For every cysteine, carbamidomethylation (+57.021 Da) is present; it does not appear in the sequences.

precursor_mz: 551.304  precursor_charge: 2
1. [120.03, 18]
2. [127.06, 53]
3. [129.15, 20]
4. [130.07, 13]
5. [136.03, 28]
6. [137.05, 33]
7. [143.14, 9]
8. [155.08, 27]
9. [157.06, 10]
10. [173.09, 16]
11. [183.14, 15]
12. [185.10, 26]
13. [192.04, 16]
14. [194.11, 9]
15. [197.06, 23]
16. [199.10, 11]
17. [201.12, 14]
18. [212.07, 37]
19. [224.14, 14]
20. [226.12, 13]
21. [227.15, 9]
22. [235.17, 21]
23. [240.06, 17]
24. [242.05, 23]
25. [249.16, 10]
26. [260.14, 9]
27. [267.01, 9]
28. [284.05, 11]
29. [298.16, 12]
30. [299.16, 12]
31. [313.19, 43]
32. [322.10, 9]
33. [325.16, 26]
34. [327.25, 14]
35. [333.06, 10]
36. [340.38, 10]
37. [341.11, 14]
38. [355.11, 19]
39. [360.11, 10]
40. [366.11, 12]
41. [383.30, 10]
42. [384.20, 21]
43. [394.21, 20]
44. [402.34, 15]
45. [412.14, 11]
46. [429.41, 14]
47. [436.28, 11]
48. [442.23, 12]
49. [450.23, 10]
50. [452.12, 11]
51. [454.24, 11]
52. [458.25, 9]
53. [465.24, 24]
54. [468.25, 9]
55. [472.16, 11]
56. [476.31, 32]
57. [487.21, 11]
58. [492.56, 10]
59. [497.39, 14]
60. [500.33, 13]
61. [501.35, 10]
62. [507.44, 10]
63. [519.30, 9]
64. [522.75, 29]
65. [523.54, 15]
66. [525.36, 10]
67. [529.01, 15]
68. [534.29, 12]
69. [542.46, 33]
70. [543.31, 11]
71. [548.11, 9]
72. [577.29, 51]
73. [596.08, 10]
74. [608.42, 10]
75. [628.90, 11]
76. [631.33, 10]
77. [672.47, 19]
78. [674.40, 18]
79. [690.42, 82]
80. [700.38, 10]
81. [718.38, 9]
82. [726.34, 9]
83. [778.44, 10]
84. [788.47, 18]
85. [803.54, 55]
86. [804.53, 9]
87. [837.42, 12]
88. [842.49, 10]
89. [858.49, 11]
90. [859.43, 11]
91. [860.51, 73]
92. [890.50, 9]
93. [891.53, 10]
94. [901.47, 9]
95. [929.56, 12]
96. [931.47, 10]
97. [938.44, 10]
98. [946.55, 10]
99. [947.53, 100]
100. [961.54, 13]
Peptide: GPSGLLTYTGK(+8.01)
Estimated probability: 0.99
Mods: a heavy SILAC label on K11
Elemental formula: C43[13C]6H80N10[15N]2O16
Monoisotopic mass: 1100.5957 Da
Intensity explained: 45%
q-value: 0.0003
Protein match: NADH-cytochrome b5 reductase 1 (CYB5R1, Q9UHQ9)
Location: 148-158
Precursor neutral mass: 1100.593 Da
Annotated peaks: 127.06 is a2, 136.03 is immonium Y, 137.05 is b2-H2O or y1-H2O, 155.08 is y1 or b2, 194.11 is y2-H2O, 212.07 is y2, 224.14 is b3-H2O, 242.05 is b3, 299.16 is b4, 313.19 is y3, 394.21 is b5-H2O, 412.14 is b5, 458.25 is y4-H2O, 476.31 is y4, 525.36 is b6, 542.46 is precursor-H2O++, 577.29 is y5, 690.42 is y6, 803.54 is y7, 804.53 is y7 M+1, 842.49 is y8-H2O, 860.51 is y8, 890.50 is b9, 929.56 is y9-H2O or b10-H2O, 947.53 is y9

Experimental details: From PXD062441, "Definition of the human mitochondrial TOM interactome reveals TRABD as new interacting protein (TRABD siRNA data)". The sample is from Homo sapiens. Sample details: strain: HEK293 Flp-In T-REx; material: whole cell lysate; medium: SILAC DMEM high glucose with 10% dialyzed FBS; time: 72 h after siRNA transfection; silac mix: TRABD siRNA versus non-targeting siRNA. Protease for the digest: trypsin. The fragmentation method was HCD, and the measurements were made on Orbitrap Ascend. Fragment m/z values are accurate only to about 0.5.